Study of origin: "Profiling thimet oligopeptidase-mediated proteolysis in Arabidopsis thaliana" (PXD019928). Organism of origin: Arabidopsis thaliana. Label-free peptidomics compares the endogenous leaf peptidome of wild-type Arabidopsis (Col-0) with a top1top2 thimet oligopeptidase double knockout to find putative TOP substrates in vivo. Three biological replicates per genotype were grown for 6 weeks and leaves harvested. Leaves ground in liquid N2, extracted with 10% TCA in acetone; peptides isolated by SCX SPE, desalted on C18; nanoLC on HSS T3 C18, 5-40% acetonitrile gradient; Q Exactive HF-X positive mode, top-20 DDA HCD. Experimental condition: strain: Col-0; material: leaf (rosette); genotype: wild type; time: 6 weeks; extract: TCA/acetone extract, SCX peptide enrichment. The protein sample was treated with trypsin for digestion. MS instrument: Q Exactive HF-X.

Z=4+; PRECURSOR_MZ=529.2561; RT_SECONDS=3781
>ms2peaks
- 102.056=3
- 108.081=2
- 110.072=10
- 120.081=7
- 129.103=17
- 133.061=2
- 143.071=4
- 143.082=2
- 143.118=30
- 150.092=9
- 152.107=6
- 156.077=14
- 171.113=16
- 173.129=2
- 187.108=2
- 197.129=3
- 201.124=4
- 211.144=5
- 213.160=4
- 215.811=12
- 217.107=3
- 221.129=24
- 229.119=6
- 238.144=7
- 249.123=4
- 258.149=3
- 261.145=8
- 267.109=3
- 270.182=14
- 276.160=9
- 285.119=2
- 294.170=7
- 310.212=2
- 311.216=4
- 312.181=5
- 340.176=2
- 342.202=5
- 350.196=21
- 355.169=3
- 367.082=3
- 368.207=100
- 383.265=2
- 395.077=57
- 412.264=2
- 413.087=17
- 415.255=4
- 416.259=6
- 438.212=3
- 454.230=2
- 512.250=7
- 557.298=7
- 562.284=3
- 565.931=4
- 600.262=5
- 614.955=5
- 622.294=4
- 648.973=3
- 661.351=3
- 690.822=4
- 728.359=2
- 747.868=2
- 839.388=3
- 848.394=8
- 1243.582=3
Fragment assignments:
156.08: y1
285.12: y2
600.26: y5
728.36: y6
1243.58: y11
622.29: y11^2
690.82: y12^2
848.39: y15^2
565.93: y15^3
614.96: y16^3
171.11: b2
267.11: y2-18
839.39: y15-18^2
143.12: a2
102.06: imm(E)
110.07: imm(H)
120.08: imm(F)
Sequence: AVTFSDLHTEEGVKSVEEH [firm]
Modifications: none
Error: -0.5 ppm
Explained intensity: 23%
Backbone bonds with an ion: 9 of 18
Neutral mass: 2112.995 Da
Peptide ends: one end was not made by the enzyme